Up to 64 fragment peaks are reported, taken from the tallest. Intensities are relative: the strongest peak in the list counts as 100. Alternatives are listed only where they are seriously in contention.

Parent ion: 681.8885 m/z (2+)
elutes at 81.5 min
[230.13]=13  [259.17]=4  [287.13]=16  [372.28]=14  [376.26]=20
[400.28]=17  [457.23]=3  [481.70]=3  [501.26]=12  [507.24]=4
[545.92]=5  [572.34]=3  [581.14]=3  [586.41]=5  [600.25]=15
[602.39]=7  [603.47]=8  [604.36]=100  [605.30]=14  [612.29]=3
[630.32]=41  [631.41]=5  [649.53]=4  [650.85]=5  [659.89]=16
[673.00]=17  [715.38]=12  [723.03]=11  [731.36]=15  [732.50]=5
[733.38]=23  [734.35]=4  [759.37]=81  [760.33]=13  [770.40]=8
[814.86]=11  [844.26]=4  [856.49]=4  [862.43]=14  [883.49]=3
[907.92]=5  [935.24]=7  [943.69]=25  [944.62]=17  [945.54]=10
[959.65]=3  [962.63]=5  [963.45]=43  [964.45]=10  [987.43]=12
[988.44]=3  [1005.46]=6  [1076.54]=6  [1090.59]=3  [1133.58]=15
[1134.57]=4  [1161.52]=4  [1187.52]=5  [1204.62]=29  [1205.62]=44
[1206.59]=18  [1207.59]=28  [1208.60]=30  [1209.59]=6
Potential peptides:
1) (tmt)-GITEEPMK(tmt), probability 99%
Modifications: a TMT 6/10/11-plex tag on the N-terminus and a TMT 6/10/11-plex tag on K8
Formula: C54[13C]8H105N11[15N]2O18S
Theoretical neutral mass: 1361.7630 Da
Precursor error: -0.4 ppm
Bonds covered: 7 of 7
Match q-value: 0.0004
Protein match: Apoptotic chromatin condensation inducer in the nucleus (Acin1, Q9JIX8)
Location: 541-548
Fragment ions: 259.17 = a1 | 287.13 = b1 | 372.28 = a2 | 376.26 = y1 | 400.28 = b2 | 501.26 = b3 | 507.24 = y2 | 586.41 = y3-H2O | 602.39 = a4 | 604.36 = y3 | 605.30 = y3 isotope | 612.29 = b4-H2O | 630.32 = b4 | 631.41 = b4 isotope | 673.00 = p-H2O++ | 715.38 = y4-H2O | 731.36 = a5 | 733.38 = y4 | 734.35 = y4 isotope | 759.37 = b5 | 760.33 = b5 isotope | 856.49 = b6 | 862.43 = y5 | 963.45 = y6 | 964.45 = y6 isotope | 987.43 = b7 | 988.44 = b7 isotope | 1076.54 = y7

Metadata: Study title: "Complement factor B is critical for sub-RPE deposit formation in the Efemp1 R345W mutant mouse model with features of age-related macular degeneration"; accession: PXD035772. Organism of origin: Mus musculus. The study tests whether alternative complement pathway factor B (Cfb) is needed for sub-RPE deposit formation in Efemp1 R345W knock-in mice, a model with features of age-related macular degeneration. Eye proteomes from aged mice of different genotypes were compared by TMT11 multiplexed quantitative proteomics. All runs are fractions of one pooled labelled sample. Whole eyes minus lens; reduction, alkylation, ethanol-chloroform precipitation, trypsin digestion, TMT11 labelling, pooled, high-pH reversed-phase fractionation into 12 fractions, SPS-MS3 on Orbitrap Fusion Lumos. Proteins were digested with trypsin. The spectra come from Orbitrap Fusion Lumos, and fragmentation was by CID. Low-resolution MS/MS; allow 0.5 m/z on fragment masses.